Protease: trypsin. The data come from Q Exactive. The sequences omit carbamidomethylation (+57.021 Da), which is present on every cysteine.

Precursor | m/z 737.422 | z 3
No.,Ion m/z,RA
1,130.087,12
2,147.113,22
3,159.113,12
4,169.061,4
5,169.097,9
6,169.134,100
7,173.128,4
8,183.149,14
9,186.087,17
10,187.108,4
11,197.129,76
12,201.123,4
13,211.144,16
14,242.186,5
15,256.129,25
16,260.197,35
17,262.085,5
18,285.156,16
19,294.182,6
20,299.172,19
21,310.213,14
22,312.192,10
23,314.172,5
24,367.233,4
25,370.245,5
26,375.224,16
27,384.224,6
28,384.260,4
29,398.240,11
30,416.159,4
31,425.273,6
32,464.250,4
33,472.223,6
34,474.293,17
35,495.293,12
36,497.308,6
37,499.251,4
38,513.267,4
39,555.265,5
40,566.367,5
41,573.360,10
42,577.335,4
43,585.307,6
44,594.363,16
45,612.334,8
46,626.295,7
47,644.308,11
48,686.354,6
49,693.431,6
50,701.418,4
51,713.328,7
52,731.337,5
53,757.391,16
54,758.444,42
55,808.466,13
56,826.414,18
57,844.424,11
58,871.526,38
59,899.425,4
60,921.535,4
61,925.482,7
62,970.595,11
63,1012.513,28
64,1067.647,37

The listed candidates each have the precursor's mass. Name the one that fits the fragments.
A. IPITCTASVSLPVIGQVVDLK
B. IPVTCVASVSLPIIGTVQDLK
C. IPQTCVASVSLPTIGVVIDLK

Option: A; peptide: IPITCTASVSLPVIGQVVDLK.

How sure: good
Labelled peaks:
130.087	y1-NH3
147.113	y1
159.113	internal-SV-CO
169.097	internal-SV-H2O
169.134	internal-PV-CO
173.128	internal-SL-CO
183.149	a2
186.087	internal-GQ
187.108	internal-SV
197.129	internal-PV
201.123	internal-SL
211.144	b2
242.186	y2-H2O
260.197	y2
262.085	internal-TC
285.156	internal-GQV
294.182	internal-PIT-H2O
299.172	internal-IGQ
310.213	internal-LPV
312.192	internal-PIT
314.172	internal-VVD
367.233	internal-PVIG
375.224	y3
384.224	internal-GQVV
398.240	internal-VIGQ
425.273	b4
472.223	internal-PITC
474.293	y4
495.293	internal-PVIGQ
573.360	y5
585.307	b5
594.363	internal-PVIGQV
644.308	internal-PITCTA
686.354	b6
701.418	y6
757.391	b7
758.444	y7
826.414	b8-H2O
844.424	b8
871.526	y8
925.482	b9-H2O
970.595	y9
1012.513	b10-H2O
1067.647	y10